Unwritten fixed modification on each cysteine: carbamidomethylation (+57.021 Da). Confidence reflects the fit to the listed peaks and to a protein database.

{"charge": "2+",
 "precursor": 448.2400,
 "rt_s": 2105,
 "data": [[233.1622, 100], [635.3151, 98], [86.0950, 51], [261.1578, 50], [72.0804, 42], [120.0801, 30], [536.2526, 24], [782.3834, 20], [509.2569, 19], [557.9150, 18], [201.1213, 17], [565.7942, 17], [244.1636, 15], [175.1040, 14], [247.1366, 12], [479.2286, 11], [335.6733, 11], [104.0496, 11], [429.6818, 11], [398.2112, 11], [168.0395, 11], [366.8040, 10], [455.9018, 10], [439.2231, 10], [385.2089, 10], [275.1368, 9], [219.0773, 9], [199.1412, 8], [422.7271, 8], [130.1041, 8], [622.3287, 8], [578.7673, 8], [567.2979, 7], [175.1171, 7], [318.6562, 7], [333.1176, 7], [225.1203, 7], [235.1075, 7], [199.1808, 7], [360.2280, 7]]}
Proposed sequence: LFVGSMNK [confident, 98%]
Modified residues: none; Calculated mass: 894.4633 Da; Error: +2.4 ppm; Intensity explained: 59%; Bond coverage: 5 of 7; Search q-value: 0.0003; From protein: Flowering time control protein FCA (L484_004575, W9SGD0); Position in protein: 452-459; Precursor neutral mass: 894.465 Da
Matched peaks:
233.1622	a2
635.3151	b6
86.0950	imm(L/I)
261.1578	b2
72.0804	imm(V)
120.0801	imm(F)
536.2526	y5
782.3834	y7
479.2286	y4
219.0773	int. SM
360.2280	b3

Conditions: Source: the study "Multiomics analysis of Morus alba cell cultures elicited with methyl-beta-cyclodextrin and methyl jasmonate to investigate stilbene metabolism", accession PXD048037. The sample under study is from Morus alba. The sample: material: suspension culture cells; extract: total protein, phenol extraction, tryptic digest. The protease here was trypsin. How were the spectra acquired? On 6550 iFunnel Q-TOF LC/MS, using CID.